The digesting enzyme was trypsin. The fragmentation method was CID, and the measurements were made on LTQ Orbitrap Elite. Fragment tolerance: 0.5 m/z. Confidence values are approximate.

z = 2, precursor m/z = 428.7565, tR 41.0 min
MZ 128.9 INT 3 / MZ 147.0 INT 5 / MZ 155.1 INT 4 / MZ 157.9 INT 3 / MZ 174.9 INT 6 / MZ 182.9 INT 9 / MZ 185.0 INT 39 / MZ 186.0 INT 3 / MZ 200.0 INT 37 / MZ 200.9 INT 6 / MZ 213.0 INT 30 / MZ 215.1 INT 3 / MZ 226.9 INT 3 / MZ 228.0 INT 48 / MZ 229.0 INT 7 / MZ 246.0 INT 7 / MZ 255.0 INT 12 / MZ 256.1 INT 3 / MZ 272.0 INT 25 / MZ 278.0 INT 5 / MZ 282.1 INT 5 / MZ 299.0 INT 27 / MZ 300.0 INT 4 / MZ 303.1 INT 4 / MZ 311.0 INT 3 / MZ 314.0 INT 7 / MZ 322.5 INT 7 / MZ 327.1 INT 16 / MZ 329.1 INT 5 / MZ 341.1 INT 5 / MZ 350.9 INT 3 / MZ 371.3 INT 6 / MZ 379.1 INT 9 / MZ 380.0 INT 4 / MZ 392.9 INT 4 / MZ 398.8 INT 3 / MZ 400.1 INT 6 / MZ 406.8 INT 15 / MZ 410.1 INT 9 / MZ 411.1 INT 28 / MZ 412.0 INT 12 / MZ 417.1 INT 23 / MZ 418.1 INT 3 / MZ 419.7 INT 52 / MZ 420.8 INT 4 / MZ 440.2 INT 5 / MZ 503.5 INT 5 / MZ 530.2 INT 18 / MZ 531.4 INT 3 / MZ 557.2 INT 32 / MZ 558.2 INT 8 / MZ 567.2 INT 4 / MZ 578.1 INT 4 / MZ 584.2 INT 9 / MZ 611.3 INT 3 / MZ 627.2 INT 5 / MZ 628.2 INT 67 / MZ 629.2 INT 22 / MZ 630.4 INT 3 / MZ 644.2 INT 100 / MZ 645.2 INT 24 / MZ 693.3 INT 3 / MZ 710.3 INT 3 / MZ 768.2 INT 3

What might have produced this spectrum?
- VLNLNQR - confident

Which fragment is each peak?
174.9 (y1), 185.0 (a2), 213.0 (b2), 299.0 (a3), 303.1 (y2), 327.1 (b3), 379.1 (y6++), 400.1 (y3-NH3), 417.1 (y3), 418.1 (y3 iso1), 419.7 (precursor-H2O++), 440.2 (b4), 530.2 (y4), 627.2 (y5-NH3), 644.2 (y5), 645.2 (y5 iso1)

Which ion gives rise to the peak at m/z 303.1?
m/z 303.1 is labelled y2, which refers to the last 2 residues (QR), charge 1+.

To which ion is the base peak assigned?
What appears at m/z 644.2 is y5, namely the last 5 residues (NLNQR), charge 1+.